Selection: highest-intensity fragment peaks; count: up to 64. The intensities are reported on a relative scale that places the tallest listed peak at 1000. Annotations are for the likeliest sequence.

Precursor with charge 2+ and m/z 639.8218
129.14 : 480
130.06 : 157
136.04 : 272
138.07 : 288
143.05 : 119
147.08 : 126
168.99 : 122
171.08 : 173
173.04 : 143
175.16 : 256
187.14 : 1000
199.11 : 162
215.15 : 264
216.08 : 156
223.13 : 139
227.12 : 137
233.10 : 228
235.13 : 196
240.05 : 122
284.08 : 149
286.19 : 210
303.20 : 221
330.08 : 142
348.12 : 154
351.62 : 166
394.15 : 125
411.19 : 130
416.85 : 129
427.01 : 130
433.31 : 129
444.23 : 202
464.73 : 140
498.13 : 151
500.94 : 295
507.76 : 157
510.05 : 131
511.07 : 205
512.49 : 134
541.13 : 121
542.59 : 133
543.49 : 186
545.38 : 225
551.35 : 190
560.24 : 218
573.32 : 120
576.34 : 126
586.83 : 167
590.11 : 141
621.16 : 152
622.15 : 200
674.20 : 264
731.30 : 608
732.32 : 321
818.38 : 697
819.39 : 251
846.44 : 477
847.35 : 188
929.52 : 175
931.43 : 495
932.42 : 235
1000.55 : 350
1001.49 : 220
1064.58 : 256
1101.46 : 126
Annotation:
y7+: 818.38
y6+: 731.30
y8+: 931.43
y6+ M+1: 732.32
y5+: 674.20
y1+: 175.16
y7+ M+1: 819.39
y8+ M+1: 932.42
y4+: 545.38
y2+: 303.20
b3+: 348.12
a2+: 173.04
b3-H2O+: 330.08
a4+: 433.31
Proposed peptide: LSM[Oxidation]LSGELEQR
ID confidence: confident
Modifications: oxidation on M3 | Explained intensity: 29% | Backbone bonds with an ion: 7 of 10 | Protein: Coiled-coil domain-containing protein 92 (Ccdc92, Q8VDN4) | Residues: 124-134 | Protein's organism: Mus musculus | Precursor neutral mass: 1277.629 Da

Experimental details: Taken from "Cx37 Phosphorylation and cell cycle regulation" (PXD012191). In terms of species, the sample is from Mus musculus. Experimental condition: strain: iRin37-WT (rat insulinoma cell line); material: cells, immunoprecipitated Cx37 gel band; genotype: doxycycline-inducible wild type Cx37; time: 24 h doxycycline induction; extract: Cx37 immunoprecipitation, in-gel trypsin digest. Instrument of acquisition: Orbitrap Fusion Lumos. Fragments were measured at unit resolution, so match them within 0.5 m/z.